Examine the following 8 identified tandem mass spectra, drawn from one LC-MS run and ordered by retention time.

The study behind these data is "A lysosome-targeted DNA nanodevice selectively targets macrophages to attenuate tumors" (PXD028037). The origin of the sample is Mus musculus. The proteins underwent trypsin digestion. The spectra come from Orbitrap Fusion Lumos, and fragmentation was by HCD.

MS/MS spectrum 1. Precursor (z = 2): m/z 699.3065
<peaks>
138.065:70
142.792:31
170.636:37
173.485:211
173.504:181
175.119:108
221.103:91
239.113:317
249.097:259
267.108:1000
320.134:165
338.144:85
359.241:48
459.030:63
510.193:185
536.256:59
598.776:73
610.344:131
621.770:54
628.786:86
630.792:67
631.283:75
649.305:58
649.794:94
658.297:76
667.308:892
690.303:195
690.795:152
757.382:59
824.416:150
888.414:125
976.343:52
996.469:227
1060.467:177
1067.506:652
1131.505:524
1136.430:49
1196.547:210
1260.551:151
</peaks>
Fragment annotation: {"175.119": "y1 +R", "359.241": "y3 +AI", "610.344": "y6 +GGH", "757.382": "y7 +M(ox)", "888.414": "y8 +M", "1060.467": "y10 +GD", "1131.505": "y11 +A", "1260.551": "y12 +E", "267.108": "b2 +HE", "338.144": "b3 +A", "510.193": "b5 +GD", "824.416": "y8-CH4SO", "996.469": "y10-CH4SO", "1067.506": "y11-CH4SO", "1196.547": "y12-CH4SO", "621.770": "y12-H2O²⁺", "249.097": "b2-H2O", "320.134": "b3-H2O", "239.113": "a2", "667.308": "parent-CH4SO²⁺", "690.303": "parent-H2O²⁺", "690.795": "parent-NH3²⁺"}
Best candidate: HEAGDMM(ox)GGHAIR
Confidence in the match: 90%
Next best: HEAGDM(ox)MGGHAIR, 10%
Matched intensity: 81%
Backbone bonds with an ion: 8 of 12
Order not shown by the fragments: G4-D5, G8-H10, A11-I12

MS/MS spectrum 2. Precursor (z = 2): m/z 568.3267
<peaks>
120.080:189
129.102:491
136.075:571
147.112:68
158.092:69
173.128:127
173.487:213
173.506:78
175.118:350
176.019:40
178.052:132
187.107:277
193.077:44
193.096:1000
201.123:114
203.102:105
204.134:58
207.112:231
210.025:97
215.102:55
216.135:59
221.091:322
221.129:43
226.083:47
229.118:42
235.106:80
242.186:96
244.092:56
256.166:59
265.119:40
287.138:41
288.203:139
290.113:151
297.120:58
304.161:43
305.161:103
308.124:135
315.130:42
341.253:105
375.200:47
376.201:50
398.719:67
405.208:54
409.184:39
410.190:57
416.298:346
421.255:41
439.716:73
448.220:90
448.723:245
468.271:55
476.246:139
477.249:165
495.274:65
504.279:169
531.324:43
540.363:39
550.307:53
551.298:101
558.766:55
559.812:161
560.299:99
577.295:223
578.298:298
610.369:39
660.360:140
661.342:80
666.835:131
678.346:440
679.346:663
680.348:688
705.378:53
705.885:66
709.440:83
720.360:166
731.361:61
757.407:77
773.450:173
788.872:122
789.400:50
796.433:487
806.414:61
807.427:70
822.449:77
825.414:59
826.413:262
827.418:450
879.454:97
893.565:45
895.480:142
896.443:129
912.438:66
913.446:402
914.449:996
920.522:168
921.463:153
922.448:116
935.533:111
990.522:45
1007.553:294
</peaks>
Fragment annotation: {"147.112": "y1 +K", "416.298": "y3 +IR", "531.324": "y4 +D", "660.360": "y5 +E", "773.450": "y6 +L", "920.522": "y7 +F", "1007.553": "y8 +S", "504.279": "y8²⁺", "216.135": "b2 +KS", "720.360": "b6", "495.274": "b8²⁺ +IR", "129.102": "y1-H2O", "990.522": "y8-NH3", "559.812": "parent-NH3²⁺", "120.080": "Imm-F"}
Best candidate: KSFLEDIRK
Confidence in the match: 90%
Matched intensity: 16%
Backbone bonds with an ion: 7 of 8
Order not shown by the fragments: I7-R8
Probable co-eluting peptide: GYSFTTTAER (2+), giving y1 175.118, b2 221.091, y2 304.161, b3 308.124, y3 375.200, y4 476.246, y5 577.295, y6 678.346, y7 825.414, y8 912.438

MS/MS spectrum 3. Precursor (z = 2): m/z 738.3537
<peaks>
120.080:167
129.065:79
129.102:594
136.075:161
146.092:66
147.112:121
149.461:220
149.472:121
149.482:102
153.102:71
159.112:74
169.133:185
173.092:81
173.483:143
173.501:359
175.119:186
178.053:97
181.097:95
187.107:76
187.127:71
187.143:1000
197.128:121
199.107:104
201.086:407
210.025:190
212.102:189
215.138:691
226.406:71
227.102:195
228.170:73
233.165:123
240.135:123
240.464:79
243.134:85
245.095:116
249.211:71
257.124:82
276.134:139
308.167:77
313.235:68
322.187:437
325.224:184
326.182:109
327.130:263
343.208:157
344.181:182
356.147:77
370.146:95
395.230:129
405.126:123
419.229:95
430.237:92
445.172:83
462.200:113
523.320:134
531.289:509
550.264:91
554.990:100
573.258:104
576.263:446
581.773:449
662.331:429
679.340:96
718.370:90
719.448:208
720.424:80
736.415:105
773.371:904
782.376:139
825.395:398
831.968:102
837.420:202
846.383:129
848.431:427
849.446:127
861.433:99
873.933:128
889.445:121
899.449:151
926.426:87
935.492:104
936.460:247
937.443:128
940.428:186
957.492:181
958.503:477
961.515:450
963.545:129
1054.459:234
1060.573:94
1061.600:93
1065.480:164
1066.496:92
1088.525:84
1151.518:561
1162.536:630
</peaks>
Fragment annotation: {"175.119": "y1 +R", "322.187": "y2 +F", "679.340": "y5 +ELD", "1065.480": "y8 +EEQ", "1162.536": "y9 +P", "581.773": "y9²⁺", "201.086": "b2 +EA", "573.258": "y9-NH3²⁺", "173.092": "a2", "120.080": "Imm-F"}
Best candidate: EAIPEEQELDFR
Confidence in the match: 99%
Matched intensity: 14%
Backbone bonds with an ion: 6 of 11
Order not shown by the fragments: E1-A2, E5-Q7, E8-D10
Probable co-eluting peptide: TLEPVKPPTVPNDYMTSPAR (3+), giving b2 215.138, y3 343.208, b3 344.181, y4 430.237, y5 531.289, y6 662.331, y7 825.395, b9 963.545, y9 1054.459, y10 1151.518

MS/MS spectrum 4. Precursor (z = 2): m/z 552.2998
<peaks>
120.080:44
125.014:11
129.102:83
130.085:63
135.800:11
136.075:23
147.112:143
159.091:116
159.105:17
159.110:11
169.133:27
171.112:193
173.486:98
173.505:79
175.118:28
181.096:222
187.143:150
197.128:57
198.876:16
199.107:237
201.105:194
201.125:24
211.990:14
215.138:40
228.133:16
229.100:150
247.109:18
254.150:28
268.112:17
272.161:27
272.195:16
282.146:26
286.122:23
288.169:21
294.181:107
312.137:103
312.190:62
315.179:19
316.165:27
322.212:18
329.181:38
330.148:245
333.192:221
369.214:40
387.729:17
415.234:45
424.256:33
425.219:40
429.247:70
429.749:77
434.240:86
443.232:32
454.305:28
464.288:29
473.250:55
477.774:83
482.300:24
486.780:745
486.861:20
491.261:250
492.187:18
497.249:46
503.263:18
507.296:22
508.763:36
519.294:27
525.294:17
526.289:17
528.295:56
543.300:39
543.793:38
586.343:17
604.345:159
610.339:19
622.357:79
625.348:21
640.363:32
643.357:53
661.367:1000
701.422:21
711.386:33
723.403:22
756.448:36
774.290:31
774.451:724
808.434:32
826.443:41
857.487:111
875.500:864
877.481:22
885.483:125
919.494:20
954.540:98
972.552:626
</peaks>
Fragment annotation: {"147.112": "y1 +K", "333.192": "y2 +W", "434.240": "y3 +T", "491.261": "y4 +G", "604.345": "y5 +L", "661.367": "y6 +G", "774.451": "y7 +L", "387.729": "y7²⁺", "875.500": "y8 +T", "972.552": "y9 +P", "486.780": "y9²⁺", "229.100": "b2 +MP", "330.148": "b3 +T", "443.232": "b4 +L", "129.102": "y1-H2O", "130.085": "y1-NH3", "315.179": "y2-H2O", "316.165": "y2-NH3", "473.250": "y4-H2O", "643.357": "y6-H2O", "857.487": "y8-H2O", "429.247": "y8-H2O²⁺", "954.540": "y9-H2O", "477.774": "y9-H2O²⁺", "312.137": "b3-H2O", "425.219": "b4-H2O", "201.105": "a2", "415.234": "a4", "543.300": "parent-H2O²⁺", "171.112": "int LG", "181.096": "int PT-H2O", "187.143": "int TL-CO", "197.128": "int TL-H2O", "199.107": "int PT", "215.138": "int TL", "228.133": "int GLG", "254.150": "int TLG-H2O", "272.161": "int TLG", "294.181": "int PTL-H2O", "312.190": "int PTL", "329.181": "int GLGT", "369.214": "int PTLG", "482.300": "int PTLGL", "159.091": "Imm-W", "429.749": "y8-H2O²⁺ iso1"}
Best candidate: MPTLGLGTWK
Confidence in the match: 99%
Matched intensity: 84%
Backbone bonds with an ion: 9 of 9
Order not shown by the fragments: none

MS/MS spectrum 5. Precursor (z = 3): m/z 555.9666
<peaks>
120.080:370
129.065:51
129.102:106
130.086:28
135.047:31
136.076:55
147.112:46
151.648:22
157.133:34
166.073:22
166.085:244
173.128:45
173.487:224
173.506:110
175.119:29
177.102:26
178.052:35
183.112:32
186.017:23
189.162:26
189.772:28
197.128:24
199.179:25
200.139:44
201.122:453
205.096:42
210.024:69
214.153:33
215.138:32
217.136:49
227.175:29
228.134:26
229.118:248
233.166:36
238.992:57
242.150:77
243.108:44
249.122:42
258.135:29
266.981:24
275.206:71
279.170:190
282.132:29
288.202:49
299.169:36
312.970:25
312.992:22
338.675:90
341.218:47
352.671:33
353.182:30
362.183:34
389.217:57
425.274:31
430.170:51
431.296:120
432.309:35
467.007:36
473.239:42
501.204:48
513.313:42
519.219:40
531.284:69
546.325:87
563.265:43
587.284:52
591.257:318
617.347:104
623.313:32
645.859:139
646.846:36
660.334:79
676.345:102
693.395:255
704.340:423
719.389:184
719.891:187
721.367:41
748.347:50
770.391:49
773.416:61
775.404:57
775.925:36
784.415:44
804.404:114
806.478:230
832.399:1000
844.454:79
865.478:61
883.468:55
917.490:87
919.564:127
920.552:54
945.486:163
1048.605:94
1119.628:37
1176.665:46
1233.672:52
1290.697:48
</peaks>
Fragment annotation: {"147.112": "y1 +K", "275.206": "y2 +K", "431.296": "y4 +GV", "546.325": "y5 +D", "693.395": "y6 +F", "806.478": "y7 +L", "919.564": "y8 +L", "1048.605": "y9 +E", "1119.628": "y10 +A", "1176.665": "y11 +G", "1233.672": "y12 +G", "617.347": "y12²⁺", "1290.697": "y13 +G", "645.859": "y13²⁺", "719.389": "y14²⁺ +F", "229.118": "b2 +VE", "129.102": "y1-H2O", "130.086": "y1-NH3", "775.404": "y15-NH3²⁺", "201.122": "a2", "243.108": "int GGGA", "120.080": "Imm-F", "719.891": "y14²⁺ iso1"}
Best candidate: VEFGGGAELLFDGVKK
Confidence in the match: 99%
Matched intensity: 36%
Backbone bonds with an ion: 13 of 15
Order not shown by the fragments: V1-E2, G13-V14

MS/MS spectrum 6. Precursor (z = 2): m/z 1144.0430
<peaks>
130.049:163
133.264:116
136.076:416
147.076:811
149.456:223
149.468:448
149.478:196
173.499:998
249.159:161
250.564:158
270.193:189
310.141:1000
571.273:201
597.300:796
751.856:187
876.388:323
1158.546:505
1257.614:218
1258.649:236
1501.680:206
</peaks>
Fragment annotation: {"147.076": "y1 +Q", "310.141": "y2 +Y", "270.193": "b2 +RI", "597.300": "b5 +PDD", "1158.546": "b10", "1257.614": "b11 +V", "1501.680": "b13 +ED", "876.388": "b15²⁺ +YS", "130.049": "y1-NH3", "136.076": "Imm-Y"}
Best candidate: RIPDDPDYSVVEDYSLLYQ
Confidence in the match: 90%
Matched intensity: 61%
Backbone bonds with an ion: 8 of 18
Order not shown by the fragments: R1-I2, P3-D5, P6-V10, E12-D13, Y14-S15

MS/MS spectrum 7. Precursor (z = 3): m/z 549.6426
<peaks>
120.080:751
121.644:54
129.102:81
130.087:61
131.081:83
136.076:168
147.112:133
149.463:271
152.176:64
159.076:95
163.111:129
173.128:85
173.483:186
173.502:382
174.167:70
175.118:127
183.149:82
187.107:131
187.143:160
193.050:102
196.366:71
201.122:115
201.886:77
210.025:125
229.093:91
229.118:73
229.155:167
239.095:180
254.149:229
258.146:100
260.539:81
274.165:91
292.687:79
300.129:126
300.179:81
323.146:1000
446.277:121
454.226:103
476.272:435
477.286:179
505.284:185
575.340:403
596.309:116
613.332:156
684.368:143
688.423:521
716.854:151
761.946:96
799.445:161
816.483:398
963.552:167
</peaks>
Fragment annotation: {"147.112": "y1 +K", "476.272": "y4 +SIE", "575.340": "y5 +V", "688.423": "y6 +L", "816.483": "y7 +Q", "963.552": "y8 +F", "159.076": "b2 +AS", "613.332": "b6", "684.368": "b7 +A", "129.102": "y1-H2O", "130.087": "y1-NH3", "258.146": "y2-H2O", "254.149": "b3-H2O", "596.309": "b6-NH3", "131.081": "a2", "173.128": "int SL-CO", "187.107": "int VS", "201.122": "int SL", "229.093": "int NN", "300.129": "int NNA", "120.080": "Imm-F"}
Best candidate: ASLINNAFQLVSIEK
Confidence in the match: 99%
Matched intensity: 48%
Backbone bonds with an ion: 8 of 14
Order not shown by the fragments: A1-S2, L3-N6, S12-E14

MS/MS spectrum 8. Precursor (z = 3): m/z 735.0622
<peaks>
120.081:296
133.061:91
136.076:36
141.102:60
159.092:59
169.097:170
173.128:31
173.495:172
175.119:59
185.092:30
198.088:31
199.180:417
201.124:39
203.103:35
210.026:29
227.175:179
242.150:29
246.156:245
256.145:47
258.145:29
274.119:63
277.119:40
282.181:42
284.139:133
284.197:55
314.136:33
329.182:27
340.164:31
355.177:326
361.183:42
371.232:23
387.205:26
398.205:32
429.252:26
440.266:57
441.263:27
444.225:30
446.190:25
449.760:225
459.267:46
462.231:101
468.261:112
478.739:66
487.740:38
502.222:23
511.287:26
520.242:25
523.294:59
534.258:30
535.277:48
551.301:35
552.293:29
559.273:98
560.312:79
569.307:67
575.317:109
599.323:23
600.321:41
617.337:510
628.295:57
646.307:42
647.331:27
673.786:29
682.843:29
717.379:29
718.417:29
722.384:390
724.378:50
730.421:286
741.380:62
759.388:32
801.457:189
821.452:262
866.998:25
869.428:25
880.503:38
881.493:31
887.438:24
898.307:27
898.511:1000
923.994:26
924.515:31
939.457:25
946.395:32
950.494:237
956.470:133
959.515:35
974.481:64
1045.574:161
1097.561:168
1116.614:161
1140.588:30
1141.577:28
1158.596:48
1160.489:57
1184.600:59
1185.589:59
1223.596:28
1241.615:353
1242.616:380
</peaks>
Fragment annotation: {"175.119": "y1 +R", "459.267": "y4 +GNL", "560.312": "y5 +T", "617.337": "y6 +G", "730.421": "y7 +I", "801.457": "y8 +A", "898.511": "y9 +P", "449.760": "y9²⁺", "1045.574": "y10 +F", "523.294": "y10²⁺", "1116.614": "y11 +A", "203.103": "b2 +TT", "446.190": "b4 +EN", "559.273": "b5 +L", "646.307": "b6 +S", "759.388": "b7 +L", "974.481": "b9 +QS", "1158.596": "b11 +IA", "599.323": "y6-H2O", "880.503": "y9-H2O", "881.493": "y9-NH3", "185.092": "b2-H2O", "314.136": "b3-H2O", "628.295": "b6-H2O", "741.380": "b7-H2O", "956.470": "b9-H2O", "1140.588": "b11-H2O", "1141.577": "b11-NH3", "141.102": "int PA-CO", "169.097": "int PA", "173.128": "int LS-CO", "201.124": "int LS", "242.150": "int LQ", "282.181": "int PAI", "329.182": "int SLQ", "387.205": "int AFPA", "429.252": "int IAFP", "120.081": "Imm-F"}
Best candidate: TTENLSLQSIAFPAIGTGNLR
Confidence in the match: 99%
Matched intensity: 45%
Backbone bonds with an ion: 15 of 20
Order not shown by the fragments: E3-N4, Q8-S9, G18-L20
Probable co-eluting peptide: LLGSFEVFITDAR (2+), giving b2 227.175, y2 246.156, b3 284.197, y3 361.183, b4 371.232, y4 462.231, y5 575.317, y6 722.384, y7 821.452, y8 950.494, y9 1097.561, y10 1184.600, y11 1241.615